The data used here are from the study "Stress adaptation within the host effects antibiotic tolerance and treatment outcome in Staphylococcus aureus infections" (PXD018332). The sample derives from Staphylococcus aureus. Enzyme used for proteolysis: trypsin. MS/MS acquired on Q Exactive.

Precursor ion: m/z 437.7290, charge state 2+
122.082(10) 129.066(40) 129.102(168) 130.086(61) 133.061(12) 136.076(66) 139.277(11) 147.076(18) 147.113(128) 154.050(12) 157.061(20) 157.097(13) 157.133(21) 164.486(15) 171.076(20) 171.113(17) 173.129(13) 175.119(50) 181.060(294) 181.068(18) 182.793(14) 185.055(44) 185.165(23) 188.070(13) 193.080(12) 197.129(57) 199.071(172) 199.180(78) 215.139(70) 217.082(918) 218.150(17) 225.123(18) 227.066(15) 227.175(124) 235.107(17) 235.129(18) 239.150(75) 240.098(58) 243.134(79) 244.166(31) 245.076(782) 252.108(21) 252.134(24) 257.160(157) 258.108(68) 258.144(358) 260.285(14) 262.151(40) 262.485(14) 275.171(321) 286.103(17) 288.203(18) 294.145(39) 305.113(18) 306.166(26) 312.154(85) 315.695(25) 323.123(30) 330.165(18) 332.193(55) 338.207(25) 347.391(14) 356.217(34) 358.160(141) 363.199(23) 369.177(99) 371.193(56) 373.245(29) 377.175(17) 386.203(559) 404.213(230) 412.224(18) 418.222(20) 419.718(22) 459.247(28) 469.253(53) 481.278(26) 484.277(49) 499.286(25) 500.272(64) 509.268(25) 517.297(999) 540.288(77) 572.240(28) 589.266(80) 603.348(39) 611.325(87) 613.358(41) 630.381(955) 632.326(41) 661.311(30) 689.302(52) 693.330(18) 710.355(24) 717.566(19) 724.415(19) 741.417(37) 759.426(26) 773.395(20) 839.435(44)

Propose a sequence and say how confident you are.
DEILEQK
Confidence: 99%
Runners-up: none found

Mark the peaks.
y1-H2O = 129.102, y1-NH3 = 130.086, y1 = 147.113, internal IL-CO = 199.180, internal EI-CO = 215.139, a2 = 217.082, internal EI-H2O = 225.123, b2-H2O = 227.066, internal IL = 227.175, internal EQ-H2O = 240.098, internal EI = 243.134, b2 = 245.076, y2-H2O = 257.160, internal EQ = 258.108, y2-NH3 = 258.144, y2 = 275.171, y5^2 = 315.695, a3 = 330.165, internal EIL-H2O = 338.207, internal EIL = 356.217, b3 = 358.160, internal LEQ = 371.193, y3-H2O = 386.203, y3 = 404.213, internal ILEQ = 484.277, y4-H2O = 499.286, y4-NH3 = 500.272, y4 = 517.297, y5-NH3 = 613.358, y5 = 630.381, y6-H2O = 741.417, y6 = 759.426

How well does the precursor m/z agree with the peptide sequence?
From the calculated m/z, 437.7295, an error of -1.0 ppm follows.

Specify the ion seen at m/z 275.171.
m/z 275.171 is identified as y2, representing the last 2 residues (QK), charge 1+.

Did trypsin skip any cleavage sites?
No missed sites.

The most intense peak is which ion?
m/z: 517.297 | Ion: y4 | Description: the last 4 residues (LEQK), charge 1+